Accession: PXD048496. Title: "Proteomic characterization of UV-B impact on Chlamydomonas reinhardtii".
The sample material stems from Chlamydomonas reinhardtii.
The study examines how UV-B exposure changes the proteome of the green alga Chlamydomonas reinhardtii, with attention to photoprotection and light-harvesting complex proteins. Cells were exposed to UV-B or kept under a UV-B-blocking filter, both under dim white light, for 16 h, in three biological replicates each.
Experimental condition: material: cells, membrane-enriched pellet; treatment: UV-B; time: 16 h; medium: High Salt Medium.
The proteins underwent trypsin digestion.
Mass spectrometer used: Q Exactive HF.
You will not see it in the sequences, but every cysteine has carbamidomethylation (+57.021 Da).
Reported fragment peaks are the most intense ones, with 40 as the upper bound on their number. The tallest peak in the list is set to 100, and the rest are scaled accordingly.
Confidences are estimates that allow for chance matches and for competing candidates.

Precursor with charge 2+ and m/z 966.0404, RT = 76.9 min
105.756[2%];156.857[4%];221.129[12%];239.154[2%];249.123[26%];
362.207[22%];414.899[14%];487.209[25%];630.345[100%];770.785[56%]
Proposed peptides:
1. TFLLADVVVTEIPEKEK | 60%
Peak identities: 221.129 a2, 249.123 b2, 362.207 b3, 630.345 y5